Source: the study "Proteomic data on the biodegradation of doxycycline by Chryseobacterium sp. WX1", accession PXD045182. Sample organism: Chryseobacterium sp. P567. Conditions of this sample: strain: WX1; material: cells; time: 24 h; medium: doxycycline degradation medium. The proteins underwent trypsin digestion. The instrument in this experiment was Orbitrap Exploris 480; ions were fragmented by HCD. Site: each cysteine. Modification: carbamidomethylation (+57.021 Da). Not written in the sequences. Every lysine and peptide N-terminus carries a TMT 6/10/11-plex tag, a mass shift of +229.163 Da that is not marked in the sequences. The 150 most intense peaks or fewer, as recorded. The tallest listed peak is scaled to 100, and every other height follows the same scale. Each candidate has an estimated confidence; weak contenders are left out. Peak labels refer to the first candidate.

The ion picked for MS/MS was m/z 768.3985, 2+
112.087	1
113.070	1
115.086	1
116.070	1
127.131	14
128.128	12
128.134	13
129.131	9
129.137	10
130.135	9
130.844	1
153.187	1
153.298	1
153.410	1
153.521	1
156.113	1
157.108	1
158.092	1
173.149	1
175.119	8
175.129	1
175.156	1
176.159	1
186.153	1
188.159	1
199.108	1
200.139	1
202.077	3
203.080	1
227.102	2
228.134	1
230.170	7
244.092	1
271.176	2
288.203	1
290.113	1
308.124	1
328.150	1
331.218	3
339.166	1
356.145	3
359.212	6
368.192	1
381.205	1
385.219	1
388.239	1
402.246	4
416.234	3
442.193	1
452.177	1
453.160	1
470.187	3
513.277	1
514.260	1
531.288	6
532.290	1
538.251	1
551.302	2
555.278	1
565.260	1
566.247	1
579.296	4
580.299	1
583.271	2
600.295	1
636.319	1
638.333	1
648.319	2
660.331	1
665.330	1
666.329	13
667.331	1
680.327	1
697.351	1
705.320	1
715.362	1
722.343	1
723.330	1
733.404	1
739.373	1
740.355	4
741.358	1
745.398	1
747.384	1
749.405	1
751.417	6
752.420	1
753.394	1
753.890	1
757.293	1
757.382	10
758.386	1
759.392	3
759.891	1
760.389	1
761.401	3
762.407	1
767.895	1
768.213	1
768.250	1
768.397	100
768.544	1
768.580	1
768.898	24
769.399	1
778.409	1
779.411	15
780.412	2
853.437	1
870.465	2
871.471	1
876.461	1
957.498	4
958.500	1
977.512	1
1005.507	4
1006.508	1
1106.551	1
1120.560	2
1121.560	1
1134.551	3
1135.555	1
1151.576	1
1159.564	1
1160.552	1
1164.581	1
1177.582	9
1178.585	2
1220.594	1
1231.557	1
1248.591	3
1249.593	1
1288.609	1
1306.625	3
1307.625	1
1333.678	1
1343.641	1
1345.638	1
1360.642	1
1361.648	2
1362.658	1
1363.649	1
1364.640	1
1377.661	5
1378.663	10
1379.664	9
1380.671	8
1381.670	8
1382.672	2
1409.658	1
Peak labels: 175.119 y1 +R, 288.203 y2 +L, 402.246 y3 +N, 531.288 y4 +E, 660.331 y5 +E, 757.382 y6 +P, 870.465 y7 +I, 957.498 y8 +S, 1120.560 y9 +Y, 1177.582 y10 +G, 359.212 b1 +E, 416.234 b2 +G, 579.296 b3 +Y, 666.329 b4 +S, 779.411 b5 +I, 876.461 b6 +P, 1005.507 b7 +E, 1134.551 b8 +E, 1248.591 b9 +N, 157.108 y1-H2O, 158.092 y1-NH3, 271.176 y2-NH3, 385.219 y3-NH3, 513.277 y4-H2O, 514.260 y4-NH3, 739.373 y6-H2O, 740.355 y6-NH3, 853.437 y7-NH3, 1159.564 y10-H2O, 1160.552 y10-NH3, 648.319 b4-H2O, 761.401 b5-H2O, 1231.557 b9-NH3, 331.218 a1, 388.239 a2, 551.302 a3, 638.333 a4, 751.417 a5, 977.512 a7, 1106.551 a8, 1220.594 a9, 759.392 precursor-H2O++, 768.397 precursor++, 199.108 PE-CO internal, 200.139 NL-CO internal, 227.102 PE internal, 228.134 NL internal, 244.092 EN internal, 290.113 GYS-H2O internal, 308.124 GYS internal, 356.145 PEE internal, 470.187 PEEN internal, 583.271 PEENL internal, 112.087 imm R-NH3, 230.170 tag ion, 127.131 reporter, 128.128 reporter, 128.134 reporter, 129.131 reporter, 129.137 reporter, 130.135 reporter, 532.290 y4 iso1, 580.299 b3 iso1, 667.331 b4 iso1, 741.358 y6-NH3 iso1, 752.420 a5 iso1, 758.386 y6 iso1, 759.891 precursor-H2O++ iso1, 760.389 precursor-H2O++ iso2, 762.407 b5-H2O iso1, 768.898 precursor++ iso1, 769.399 precursor++ iso2, 780.412 b5 iso1, 871.471 y7 iso1, 958.500 y8 iso1, 1006.508 b7 iso1, 1121.560 y9 iso1, 1135.555 b8 iso1, 1178.585 y10 iso1, 1249.593 b9 iso1
Hits:
#1 EGYSIPEENLR [secure]
Calculated monoisotopic mass: 1534.7830 Da
Mass error: -0.4 ppm
Intensity explained: 82%
Bonds covered: 10 of 10
Neutral mass: 1534.782 Da
Order not shown by the fragments: none